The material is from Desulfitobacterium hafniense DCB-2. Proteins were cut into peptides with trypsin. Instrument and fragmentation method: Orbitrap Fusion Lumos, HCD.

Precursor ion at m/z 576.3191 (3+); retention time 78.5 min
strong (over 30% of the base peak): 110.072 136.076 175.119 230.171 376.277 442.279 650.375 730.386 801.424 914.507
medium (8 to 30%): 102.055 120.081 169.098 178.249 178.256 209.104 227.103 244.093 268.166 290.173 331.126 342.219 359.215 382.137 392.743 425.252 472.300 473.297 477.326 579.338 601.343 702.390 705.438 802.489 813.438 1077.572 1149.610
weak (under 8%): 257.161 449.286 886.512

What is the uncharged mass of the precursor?
Using (m/z − 1.00728) × 3, the mass is 1725.935 Da.

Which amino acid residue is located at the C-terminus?
Arginine (R).

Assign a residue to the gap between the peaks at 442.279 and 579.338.
The spacing of 137.059 matches histidine (H), whose residue mass is 137.059.

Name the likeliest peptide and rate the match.
  (tmt)-EIEEALYAHPAVR [0.99]

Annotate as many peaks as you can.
[(102.055, "E immonium"), (110.072, "H immonium"), (136.076, "Y immonium"), (169.098, "int(PA)"), (175.119, "y1"), (209.104, "int(AH)"), (230.171, "intact tag"), (257.161, "y2-NH3"), (268.166, "int(PAV)"), (290.173, "y5^2"), (359.215, "b1"), (425.252, "y4-NH3"), (442.279, "y4"), (472.300, "b2"), (579.338, "y5"), (601.343, "b3"), (650.375, "y6"), (702.390, "a4"), (730.386, "b4"), (801.424, "b5"), (813.438, "y7"), (886.512, "a6"), (914.507, "b6"), (1077.572, "b7")]

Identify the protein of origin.
AMP-dependent synthetase and ligase (Dhaf_3638, B8FQW8), residues 447 to 459.

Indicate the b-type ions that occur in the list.
b1, b2, b3, b4, b5, b6 and b7.

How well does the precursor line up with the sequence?
The calculated m/z equals 576.3157; accordingly, the error equals +5.9 ppm.

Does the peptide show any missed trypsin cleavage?
Zero.